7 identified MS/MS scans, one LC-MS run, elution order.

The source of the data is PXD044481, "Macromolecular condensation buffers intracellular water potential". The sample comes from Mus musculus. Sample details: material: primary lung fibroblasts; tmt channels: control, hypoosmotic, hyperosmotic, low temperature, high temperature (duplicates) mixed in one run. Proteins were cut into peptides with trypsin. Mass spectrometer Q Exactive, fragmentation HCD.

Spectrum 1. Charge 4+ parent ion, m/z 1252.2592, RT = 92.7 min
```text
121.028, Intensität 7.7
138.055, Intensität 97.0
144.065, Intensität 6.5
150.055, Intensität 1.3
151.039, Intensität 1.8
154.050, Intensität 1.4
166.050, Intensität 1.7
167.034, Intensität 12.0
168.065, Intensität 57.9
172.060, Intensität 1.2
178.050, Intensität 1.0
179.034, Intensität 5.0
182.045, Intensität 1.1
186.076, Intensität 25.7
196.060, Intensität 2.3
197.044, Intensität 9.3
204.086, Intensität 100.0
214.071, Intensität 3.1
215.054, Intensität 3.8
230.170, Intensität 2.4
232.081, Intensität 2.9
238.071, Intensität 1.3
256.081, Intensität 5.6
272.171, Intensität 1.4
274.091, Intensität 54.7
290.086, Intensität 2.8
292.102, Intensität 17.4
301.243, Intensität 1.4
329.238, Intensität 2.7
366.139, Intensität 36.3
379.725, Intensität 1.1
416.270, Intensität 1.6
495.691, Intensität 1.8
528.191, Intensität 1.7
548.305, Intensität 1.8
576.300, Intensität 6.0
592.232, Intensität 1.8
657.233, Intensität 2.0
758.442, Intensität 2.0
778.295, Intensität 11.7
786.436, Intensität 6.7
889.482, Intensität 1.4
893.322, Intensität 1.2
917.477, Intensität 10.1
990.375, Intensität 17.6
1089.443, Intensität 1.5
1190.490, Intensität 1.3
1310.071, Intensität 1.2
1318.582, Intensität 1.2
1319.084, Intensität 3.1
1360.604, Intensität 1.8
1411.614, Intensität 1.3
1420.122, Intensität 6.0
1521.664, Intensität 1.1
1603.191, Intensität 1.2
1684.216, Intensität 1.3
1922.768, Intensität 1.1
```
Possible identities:
- (+229.16)-VSC(+57.02)PIMPC(+57.02)SNATVPDGEC(+57.02)C(+57.02)PR plus an N-glycan near 2368 Da; its composition is open, taking the precursor as the M+2 isotope peak [90%]
Annotation: y2+ 272.171 | y4+ 592.232 | y6+ 778.295 | y7+ 893.322 | y8+ 990.375 | y8++ 495.691 | y9+ 1089.443 | y10+ 1190.490 | b1+ 329.238 | b2+ 416.270 | b3+ 576.300 | b5+ 786.436 | b6+ 917.477 | a1+ 301.243 | a3+ 548.305 | a5+ 758.442 | a6+ 889.482 | oxonium HexNAc fragment 138.055 | oxonium HexNAc fragment 144.065 | oxonium HexNAc-2H2O 168.065 | oxonium HexNAc-H2O 186.076 | oxonium HexNAc 204.086 | oxonium NeuAc-H2O 274.091 | oxonium NeuAc 292.102 | oxonium HexHexNAc 366.139 | oxonium Hex2HexNAc 528.191 | oxonium HexHexNAcNeuAc 657.233 | Y0++ 1318.582 | Y1++ 1420.122 | Y2++ 1521.664 | whole tag 230.170 | Y0++ isotope 1319.084

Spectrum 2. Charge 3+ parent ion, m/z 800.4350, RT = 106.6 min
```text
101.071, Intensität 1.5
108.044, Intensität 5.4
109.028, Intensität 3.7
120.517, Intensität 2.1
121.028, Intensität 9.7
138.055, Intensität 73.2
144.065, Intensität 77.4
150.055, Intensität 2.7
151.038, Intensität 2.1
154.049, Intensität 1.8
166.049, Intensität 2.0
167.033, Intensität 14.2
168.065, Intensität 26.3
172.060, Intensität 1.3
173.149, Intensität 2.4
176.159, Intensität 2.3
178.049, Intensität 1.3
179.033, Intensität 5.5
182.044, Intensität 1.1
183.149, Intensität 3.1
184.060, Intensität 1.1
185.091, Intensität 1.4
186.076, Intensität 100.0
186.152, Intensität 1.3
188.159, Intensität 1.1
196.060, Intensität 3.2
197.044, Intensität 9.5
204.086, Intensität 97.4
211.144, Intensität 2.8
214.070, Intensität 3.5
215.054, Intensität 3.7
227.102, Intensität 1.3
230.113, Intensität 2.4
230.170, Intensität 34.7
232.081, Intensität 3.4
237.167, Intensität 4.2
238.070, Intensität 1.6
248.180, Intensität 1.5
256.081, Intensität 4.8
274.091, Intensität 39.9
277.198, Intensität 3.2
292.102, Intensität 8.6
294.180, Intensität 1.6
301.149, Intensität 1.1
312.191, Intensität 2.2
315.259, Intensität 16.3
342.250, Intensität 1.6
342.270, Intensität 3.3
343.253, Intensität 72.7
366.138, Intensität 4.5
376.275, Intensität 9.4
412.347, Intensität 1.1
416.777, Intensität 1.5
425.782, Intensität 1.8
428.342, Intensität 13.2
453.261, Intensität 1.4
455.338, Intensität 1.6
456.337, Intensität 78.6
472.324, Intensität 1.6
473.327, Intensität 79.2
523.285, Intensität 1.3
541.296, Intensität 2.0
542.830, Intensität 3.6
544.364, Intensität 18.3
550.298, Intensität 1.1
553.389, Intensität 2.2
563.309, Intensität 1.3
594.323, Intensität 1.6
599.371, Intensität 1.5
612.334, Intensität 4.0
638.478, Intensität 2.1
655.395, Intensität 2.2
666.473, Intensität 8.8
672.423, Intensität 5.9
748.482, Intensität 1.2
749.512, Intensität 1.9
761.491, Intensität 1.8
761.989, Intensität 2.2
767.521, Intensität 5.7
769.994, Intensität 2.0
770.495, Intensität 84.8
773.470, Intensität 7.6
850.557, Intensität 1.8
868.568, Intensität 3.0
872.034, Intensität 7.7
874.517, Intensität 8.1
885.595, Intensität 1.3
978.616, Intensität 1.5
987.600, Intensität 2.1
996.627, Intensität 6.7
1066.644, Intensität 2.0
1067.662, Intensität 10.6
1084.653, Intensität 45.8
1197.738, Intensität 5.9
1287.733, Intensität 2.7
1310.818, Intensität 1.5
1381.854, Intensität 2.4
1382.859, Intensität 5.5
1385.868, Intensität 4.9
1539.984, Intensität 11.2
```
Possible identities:
- (+229.16)-LIPLTTQAPK(+229.16), carrying O-linked sugar of composition HexNAc2Hex1NeuAc1 (+859.307 Da) at an undetermined site [90%]
Annotation: y1+ 376.275 | y2+ 473.327 | y2++ 237.167 | y3+ 544.364 | y4+ 672.423 | y5+ 773.470 | y6+ 874.517 | y7+ 987.600 | y8+ 1084.653 | y8++ 542.830 | y9+ 1197.738 | y9++ 599.371 | b1+ 343.253 | b2+ 456.337 | b3+ 553.389 | b4+ 666.473 | b5+ 767.521 | b6+ 868.568 | b7+ 996.627 | b8+ 1067.662 | y4-NH3+ 655.395 | y8-H2O+ 1066.644 | b5-H2O+ 749.512 | b6-H2O+ 850.557 | b7-H2O+ 978.616 | a1+ 315.259 | a2+ 428.342 | a4+ 638.478 | oxonium HexNAc fragment 138.055 | oxonium HexNAc fragment 144.065 | oxonium HexNAc-2H2O 168.065 | oxonium HexNAc-H2O 186.076 | oxonium HexNAc 204.086 | oxonium NeuAc-H2O 274.091 | oxonium NeuAc 292.102 | oxonium HexHexNAc 366.138 | Y0++ 770.495 | Y1++ 872.034 | Y0+ 1539.984 | internal-IP-CO 183.149 | internal-IP 211.144 | internal-TQ 230.113 | internal-PLT-H2O 294.180 | internal-TQA 301.149 | internal-PLT 312.191 | internal-PLTTQ 541.296 | internal-PLTTQA 612.334 | immonium Q 101.071 | whole tag 230.170

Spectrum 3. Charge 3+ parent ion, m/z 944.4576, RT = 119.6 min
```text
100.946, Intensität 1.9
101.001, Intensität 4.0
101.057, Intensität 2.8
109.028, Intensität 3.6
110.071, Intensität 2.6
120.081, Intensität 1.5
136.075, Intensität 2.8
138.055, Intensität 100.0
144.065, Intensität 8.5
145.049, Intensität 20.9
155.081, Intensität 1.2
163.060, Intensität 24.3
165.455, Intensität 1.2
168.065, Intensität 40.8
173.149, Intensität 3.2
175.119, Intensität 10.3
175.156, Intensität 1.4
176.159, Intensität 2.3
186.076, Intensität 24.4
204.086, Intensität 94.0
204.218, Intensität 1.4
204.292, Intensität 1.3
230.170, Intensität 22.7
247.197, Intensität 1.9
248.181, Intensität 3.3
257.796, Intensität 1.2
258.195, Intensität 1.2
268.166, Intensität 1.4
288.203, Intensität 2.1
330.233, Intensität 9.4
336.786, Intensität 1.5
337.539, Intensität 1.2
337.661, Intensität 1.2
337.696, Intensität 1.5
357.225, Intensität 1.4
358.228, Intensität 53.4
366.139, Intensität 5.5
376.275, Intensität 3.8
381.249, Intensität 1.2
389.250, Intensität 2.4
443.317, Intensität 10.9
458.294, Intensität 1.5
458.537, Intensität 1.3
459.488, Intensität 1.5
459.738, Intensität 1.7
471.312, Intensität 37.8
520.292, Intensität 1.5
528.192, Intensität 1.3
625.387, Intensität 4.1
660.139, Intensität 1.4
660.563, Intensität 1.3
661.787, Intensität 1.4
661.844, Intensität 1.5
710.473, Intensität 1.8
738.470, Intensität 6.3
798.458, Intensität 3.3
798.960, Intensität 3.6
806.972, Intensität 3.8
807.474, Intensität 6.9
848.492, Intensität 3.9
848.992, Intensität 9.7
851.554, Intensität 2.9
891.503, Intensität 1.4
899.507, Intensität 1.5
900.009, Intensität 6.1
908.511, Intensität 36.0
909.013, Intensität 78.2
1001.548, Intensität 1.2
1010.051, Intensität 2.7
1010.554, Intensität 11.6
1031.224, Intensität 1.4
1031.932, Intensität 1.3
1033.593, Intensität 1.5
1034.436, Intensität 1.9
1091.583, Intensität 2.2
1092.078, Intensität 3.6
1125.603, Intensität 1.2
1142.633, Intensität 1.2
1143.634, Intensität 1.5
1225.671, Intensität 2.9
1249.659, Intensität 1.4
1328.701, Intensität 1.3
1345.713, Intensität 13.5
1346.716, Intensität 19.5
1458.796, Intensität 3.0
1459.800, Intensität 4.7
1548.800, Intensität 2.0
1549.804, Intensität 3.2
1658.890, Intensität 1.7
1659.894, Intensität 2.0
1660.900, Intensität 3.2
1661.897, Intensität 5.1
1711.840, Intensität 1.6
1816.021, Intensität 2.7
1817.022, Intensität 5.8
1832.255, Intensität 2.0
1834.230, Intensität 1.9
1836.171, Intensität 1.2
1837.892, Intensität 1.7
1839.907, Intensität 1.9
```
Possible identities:
- (+229.16)-QIPGLIQN(+1216.42)MTIR picked at isotope +2 [90%]
Elemental formula: C114[13C]4H202N21[15N]O54S
Intensity explained: 73%
Residues the ladder does not order: P3-G4, Q7-N8
Annotation: y1+ 175.119 | y2+ 288.203 | y3+ 389.250 | y4+ 520.292 | y10+ 1142.633 | b1+ 358.228 | b2+ 471.312 | b4+ 625.387 | b5+ 738.470 | b6+ 851.554 | y10-NH3+ 1125.603 | a1+ 330.233 | a2+ 443.317 | a5+ 710.473 | oxonium HexNAc fragment 138.055 | oxonium HexNAc fragment 144.065 | oxonium HexNAc-2H2O 168.065 | oxonium HexNAc-H2O 186.076 | oxonium HexNAc 204.086 | oxonium HexHexNAc 366.139 | oxonium Hex2HexNAc 528.192 | Y0++ 806.972 | Y1++ 908.511 | Y2++ 1010.051 | Y1+ 1816.021 | internal-PG 155.081 | internal-IPG 268.166 | internal-IPGL 381.249 | whole tag 230.170 | Y0++ isotope 807.474 | Y1++ isotope 909.013 | Y2++ isotope 1010.554 | y10+ isotope 1143.634 | Y1+ isotope 1817.022

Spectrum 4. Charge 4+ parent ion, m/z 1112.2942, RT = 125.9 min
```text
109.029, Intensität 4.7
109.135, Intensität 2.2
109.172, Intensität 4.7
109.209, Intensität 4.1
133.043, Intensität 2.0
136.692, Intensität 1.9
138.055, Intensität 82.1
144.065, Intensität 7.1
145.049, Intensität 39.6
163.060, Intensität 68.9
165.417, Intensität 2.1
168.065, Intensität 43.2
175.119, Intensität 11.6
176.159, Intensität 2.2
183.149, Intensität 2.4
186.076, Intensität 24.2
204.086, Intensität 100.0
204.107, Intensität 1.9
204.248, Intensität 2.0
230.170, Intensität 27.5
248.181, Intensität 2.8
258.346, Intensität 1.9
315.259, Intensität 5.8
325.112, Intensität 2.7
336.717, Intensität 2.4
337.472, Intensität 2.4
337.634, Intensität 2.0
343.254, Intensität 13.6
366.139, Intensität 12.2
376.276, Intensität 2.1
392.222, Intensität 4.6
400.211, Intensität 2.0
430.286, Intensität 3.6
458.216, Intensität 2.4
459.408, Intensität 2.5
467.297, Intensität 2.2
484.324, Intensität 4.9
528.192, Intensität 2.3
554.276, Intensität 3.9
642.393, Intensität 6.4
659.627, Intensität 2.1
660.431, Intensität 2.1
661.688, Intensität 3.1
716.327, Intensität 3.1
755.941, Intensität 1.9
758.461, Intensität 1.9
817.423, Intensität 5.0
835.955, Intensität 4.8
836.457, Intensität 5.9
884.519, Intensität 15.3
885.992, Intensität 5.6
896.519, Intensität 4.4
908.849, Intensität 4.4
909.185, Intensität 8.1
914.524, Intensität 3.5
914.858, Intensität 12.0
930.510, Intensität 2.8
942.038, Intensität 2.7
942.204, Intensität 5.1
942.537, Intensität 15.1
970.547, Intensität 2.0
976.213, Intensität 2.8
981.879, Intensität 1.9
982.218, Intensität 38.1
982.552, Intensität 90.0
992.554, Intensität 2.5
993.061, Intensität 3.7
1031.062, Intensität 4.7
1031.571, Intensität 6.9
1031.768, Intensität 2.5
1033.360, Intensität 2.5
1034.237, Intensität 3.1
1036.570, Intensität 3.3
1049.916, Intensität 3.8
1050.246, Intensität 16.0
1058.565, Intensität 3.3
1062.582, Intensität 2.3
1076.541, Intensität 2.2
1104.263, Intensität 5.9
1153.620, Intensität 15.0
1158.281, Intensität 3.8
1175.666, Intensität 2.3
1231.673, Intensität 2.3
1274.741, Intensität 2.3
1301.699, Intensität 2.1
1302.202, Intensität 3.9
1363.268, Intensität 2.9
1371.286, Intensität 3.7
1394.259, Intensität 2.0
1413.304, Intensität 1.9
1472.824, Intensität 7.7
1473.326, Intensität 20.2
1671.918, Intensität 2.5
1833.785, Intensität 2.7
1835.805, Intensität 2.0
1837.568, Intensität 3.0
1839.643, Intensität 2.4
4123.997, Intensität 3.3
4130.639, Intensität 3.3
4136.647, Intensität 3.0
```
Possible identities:
- (+229.16)-ISTN(+1702.58)ITLVC(+57.02)K(+229.16)PGDLESAPVLR picked at isotope +2 [90%]
Elemental formula: C179[13C]8H317N31[15N]2O86S
Intensity explained: 67%
Residues the ladder does not order: T3-I5, L7-V8, P11-D13, L14-E15, S16-A17, P18-L20
Annotation: y1+ 175.119 | y4+ 484.324 | y6+ 642.393 | y8+ 884.519 | y11+ 1153.620 | y12++ 755.941 | y13++ 835.955 | y15++ 942.038 | y16++ 992.554 | b1+ 343.254 | b2+ 430.286 | b5+ 758.461 | y4-NH3+ 467.297 | a1+ 315.259 | oxonium HexNAc fragment 138.055 | oxonium HexNAc fragment 144.065 | oxonium HexNAc-2H2O 168.065 | oxonium HexNAc-H2O 186.076 | oxonium HexNAc 204.086 | oxonium HexHexNAc 366.139 | oxonium Hex2HexNAc 528.192 | Y0+++ 914.524 | Y1+++ 982.218 | Y2+++ 1049.916 | Y0++ 1371.286 | Y1++ 1472.824 | immonium C(cam) 133.043 | whole tag 230.170 | y13++ isotope 836.457 | Y0+++ isotope 914.858 | y15++ isotope 942.537 | Y1+++ isotope 982.552 | y16++ isotope 993.061 | Y2+++ isotope 1050.246 | Y1++ isotope 1473.326

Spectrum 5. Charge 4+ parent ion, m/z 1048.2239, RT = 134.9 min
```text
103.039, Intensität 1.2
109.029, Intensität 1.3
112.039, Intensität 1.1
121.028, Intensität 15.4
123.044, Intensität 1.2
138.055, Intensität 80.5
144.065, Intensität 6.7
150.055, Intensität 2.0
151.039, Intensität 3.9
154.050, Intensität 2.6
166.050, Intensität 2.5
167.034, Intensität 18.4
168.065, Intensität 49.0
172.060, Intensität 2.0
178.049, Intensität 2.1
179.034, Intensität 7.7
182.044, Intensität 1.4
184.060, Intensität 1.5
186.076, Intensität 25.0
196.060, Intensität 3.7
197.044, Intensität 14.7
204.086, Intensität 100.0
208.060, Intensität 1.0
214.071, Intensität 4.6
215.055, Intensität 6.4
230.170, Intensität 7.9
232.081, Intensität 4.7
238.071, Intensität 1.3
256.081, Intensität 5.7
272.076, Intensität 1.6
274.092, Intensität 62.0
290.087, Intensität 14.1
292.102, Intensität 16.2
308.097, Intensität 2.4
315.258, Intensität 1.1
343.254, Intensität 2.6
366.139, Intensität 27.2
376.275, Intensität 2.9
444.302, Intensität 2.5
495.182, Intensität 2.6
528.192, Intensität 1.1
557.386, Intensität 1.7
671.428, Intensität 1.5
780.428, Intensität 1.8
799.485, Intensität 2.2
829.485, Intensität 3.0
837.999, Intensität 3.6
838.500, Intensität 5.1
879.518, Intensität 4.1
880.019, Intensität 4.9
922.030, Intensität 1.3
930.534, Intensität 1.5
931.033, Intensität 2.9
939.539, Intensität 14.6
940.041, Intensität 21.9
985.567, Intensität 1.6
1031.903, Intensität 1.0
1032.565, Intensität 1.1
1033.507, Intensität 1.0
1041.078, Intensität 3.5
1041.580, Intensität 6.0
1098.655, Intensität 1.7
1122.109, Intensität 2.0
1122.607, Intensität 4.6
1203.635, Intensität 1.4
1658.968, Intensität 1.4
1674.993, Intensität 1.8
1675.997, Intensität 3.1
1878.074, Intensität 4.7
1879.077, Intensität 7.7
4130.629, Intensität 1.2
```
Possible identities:
- (+229.16)-LTINQWISNK(+229.16) carrying about 2515 Da of N-glycan of unsettled composition [90%]
Annotation: y1+ 376.275 | b1+ 343.254 | b2+ 444.302 | b3+ 557.386 | b4+ 671.428 | b5+ 799.485 | b6+ 985.567 | b7+ 1098.655 | a1+ 315.258 | oxonium HexNAc fragment 138.055 | oxonium HexNAc fragment 144.065 | oxonium HexNAc-2H2O 168.065 | oxonium HexNAc-H2O 186.076 | oxonium HexNAc 204.086 | oxonium HexHexNAc 366.139 | oxonium Hex2HexNAc 528.192 | Y0++ 837.999 | Y1++ 939.539 | Y2++ 1041.078 | Y3++ 1122.109 | Y0+ 1674.993 | Y1+ 1878.074 | whole tag 230.170 | Y0++ isotope 838.500 | Y1++ isotope 940.041 | Y2++ isotope 1041.580 | Y3++ isotope 1122.607 | Y0+ isotope 1675.997 | Y1+ isotope 1879.077

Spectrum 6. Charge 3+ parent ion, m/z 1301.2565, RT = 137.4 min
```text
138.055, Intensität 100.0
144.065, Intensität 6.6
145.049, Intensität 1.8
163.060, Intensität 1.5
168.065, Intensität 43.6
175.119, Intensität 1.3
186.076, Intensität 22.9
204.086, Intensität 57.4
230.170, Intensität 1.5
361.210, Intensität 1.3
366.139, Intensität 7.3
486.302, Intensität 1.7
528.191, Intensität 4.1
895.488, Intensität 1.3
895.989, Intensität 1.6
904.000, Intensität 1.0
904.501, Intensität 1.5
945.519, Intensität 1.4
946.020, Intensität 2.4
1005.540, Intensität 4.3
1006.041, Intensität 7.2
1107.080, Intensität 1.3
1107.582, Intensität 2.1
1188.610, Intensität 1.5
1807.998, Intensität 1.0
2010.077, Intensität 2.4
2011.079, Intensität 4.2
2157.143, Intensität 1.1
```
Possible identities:
- (+229.16)-MIENGSLSFLPTLR plus an N-glycan near 2093 Da; its composition is open, taking the precursor as the M+2 isotope peak [90%]
Annotation: y1+ 175.119 | y4+ 486.302 | b1+ 361.210 | oxonium HexNAc fragment 138.055 | oxonium HexNAc fragment 144.065 | oxonium HexNAc-2H2O 168.065 | oxonium HexNAc-H2O 186.076 | oxonium HexNAc 204.086 | oxonium HexHexNAc 366.139 | oxonium Hex2HexNAc 528.191 | Y0++ 904.000 | Y1++ 1005.540 | Y2++ 1107.080 | Y1+ 2010.077 | whole tag 230.170 | Y0++ isotope 904.501 | Y1++ isotope 1006.041 | Y2++ isotope 1107.582 | Y1+ isotope 2011.079

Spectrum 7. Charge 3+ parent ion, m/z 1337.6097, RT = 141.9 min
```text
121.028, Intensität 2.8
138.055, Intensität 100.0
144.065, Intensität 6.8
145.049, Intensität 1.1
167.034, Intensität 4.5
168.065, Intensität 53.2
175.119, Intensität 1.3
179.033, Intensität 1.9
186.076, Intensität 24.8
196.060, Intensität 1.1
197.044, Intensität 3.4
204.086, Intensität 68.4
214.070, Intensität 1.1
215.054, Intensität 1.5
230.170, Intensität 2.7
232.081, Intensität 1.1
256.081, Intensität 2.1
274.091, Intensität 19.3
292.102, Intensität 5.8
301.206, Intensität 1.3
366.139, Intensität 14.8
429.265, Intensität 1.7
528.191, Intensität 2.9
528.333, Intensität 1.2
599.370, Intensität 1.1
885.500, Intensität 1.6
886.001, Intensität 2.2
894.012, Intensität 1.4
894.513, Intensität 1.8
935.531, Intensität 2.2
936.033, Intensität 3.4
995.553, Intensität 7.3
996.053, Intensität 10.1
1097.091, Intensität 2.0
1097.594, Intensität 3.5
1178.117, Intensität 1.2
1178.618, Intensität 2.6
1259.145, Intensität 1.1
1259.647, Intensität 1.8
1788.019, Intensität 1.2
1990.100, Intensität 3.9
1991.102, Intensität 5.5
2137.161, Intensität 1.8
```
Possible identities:
- (+229.16)-AQVANLSSLLGELSR with an N-glycan of about 2223 Da, composition not settled, taking the precursor as the M+1 isotope peak [90%]
Annotation: y1+ 175.119 | b1+ 301.206 | b2+ 429.265 | b3+ 528.333 | b4+ 599.370 | oxonium HexNAc fragment 138.055 | oxonium HexNAc fragment 144.065 | oxonium HexNAc-2H2O 168.065 | oxonium HexNAc-H2O 186.076 | oxonium HexNAc 204.086 | oxonium HexHexNAc 366.139 | oxonium Hex2HexNAc 528.191 | Y0++ 894.012 | Y1++ 995.553 | Y2++ 1097.091 | Y3++ 1178.117 | Y4++ 1259.145 | Y1+ 1990.100 | whole tag 230.170 | Y0++ isotope 894.513 | Y1++ isotope 996.053 | Y2++ isotope 1097.594 | Y3++ isotope 1178.618 | Y4++ isotope 1259.647 | Y1+ isotope 1991.102